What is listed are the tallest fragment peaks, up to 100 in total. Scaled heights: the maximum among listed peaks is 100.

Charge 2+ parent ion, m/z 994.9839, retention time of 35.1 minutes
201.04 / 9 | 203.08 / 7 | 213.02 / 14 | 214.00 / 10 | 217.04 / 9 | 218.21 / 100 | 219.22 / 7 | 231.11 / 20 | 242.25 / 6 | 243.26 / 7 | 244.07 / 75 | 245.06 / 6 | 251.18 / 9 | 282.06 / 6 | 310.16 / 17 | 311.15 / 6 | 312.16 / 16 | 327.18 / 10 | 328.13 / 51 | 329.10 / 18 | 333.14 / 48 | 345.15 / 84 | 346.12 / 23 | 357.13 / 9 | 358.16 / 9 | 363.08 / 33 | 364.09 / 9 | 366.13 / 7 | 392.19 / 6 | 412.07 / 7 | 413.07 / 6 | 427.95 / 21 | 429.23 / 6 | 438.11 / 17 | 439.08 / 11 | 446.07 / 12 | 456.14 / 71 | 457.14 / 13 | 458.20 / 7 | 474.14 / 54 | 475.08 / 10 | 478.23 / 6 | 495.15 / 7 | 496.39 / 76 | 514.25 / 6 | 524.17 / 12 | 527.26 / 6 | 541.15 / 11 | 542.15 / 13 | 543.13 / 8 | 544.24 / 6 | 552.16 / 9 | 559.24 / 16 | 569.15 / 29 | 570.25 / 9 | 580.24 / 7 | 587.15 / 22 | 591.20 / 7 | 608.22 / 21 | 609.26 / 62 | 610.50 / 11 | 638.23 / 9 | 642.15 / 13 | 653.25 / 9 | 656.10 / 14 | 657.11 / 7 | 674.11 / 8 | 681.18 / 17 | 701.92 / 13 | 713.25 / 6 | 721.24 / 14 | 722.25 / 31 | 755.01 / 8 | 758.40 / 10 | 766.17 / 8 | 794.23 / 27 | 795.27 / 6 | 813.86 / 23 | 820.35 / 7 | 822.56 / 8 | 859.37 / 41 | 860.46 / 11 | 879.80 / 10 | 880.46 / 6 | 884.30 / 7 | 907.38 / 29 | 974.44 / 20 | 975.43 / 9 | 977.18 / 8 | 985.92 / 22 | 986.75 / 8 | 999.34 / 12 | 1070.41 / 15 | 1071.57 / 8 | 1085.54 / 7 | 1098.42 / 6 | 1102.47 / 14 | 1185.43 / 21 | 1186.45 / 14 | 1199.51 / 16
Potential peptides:
  ETDQISVNQDHLLYDAK - firm, 99%
Chemical formula: C85H133N23O32
Calculated monoisotopic mass: 1987.9487 Da
Precursor mass error: +2.3 ppm
Intensity explained: 48%
Cleavages seen: 13 of 16
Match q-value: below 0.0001
Species: Bacillus subtilis
Observed mass: 1987.953 Da
Fragment annotation: 201.04 -> y2-NH3; 203.08 -> a2; 213.02 -> b2-H2O; 218.21 -> y2; 231.11 -> b2; 328.13 -> b3-H2O; 333.14 -> y3; 446.07 -> a4; 456.14 -> b4-H2O; 474.14 -> b4; 475.08 -> b4 M+1; 478.23 -> y4-H2O; 496.39 -> y4; 559.24 -> a5; 569.15 -> b5-H2O; 587.15 -> b5; 591.20 -> y5-H2O; 609.26 -> y5; 656.10 -> b6-H2O; 674.11 -> b6; 701.92 -> y12^2+; 722.25 -> y6; 758.40 -> y13^2+; 822.56 -> y14^2+; 859.37 -> y7; 860.46 -> y7 M+1; 974.44 -> y8; 975.43 -> y8 M+1; 985.92 -> p-H2O^2+; 1085.54 -> y9-NH3; 1102.47 -> y9; 1199.51 -> y10-NH3

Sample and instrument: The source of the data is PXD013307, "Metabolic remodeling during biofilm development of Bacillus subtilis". The biological material was derived from Bacillus subtilis subsp. subtilis NCIB 3610 = ATCC 6051 = DSM 10. Recorded for this sample: strain: NCIB 3610; material: pellicle biofilm cells; time: 28 h. Cleavage enzyme: trypsin. The fragmentation method was HCD. Fragment m/z values are accurate only to about 0.5.